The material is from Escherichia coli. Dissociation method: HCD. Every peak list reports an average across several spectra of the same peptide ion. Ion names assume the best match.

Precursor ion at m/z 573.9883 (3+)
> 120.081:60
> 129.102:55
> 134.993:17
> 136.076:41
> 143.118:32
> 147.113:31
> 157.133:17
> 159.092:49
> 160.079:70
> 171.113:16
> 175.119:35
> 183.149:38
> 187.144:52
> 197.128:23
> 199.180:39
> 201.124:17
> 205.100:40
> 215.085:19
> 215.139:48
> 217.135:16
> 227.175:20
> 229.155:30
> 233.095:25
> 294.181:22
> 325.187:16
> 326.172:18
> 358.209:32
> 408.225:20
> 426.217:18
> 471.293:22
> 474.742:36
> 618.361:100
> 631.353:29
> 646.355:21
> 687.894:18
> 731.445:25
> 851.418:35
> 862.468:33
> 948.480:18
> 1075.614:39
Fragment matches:
m/z 147.113: y1 +K
m/z 294.181: y2 +F
m/z 408.225: y3 +N
m/z 618.361: y5 +PL
m/z 731.445: y6 +L
m/z 1075.614: y9 +SEK
m/z 631.353: y10 2+ +W
m/z 687.894: y11 2+ +L
m/z 233.095: b2 +MT
m/z 129.102: y1-H2O
m/z 215.085: b2-H2O
m/z 205.100: a2
m/z 325.187: internal PLN
m/z 120.081: immonium F
m/z 159.092: immonium W
Top hit: MTILWSEKLPLNFK, very strong
Modifications: none | Formula: C82H130N18O20S | Calculated monoisotopic mass: 1718.9429 Da | Protein's organism: Escherichia coli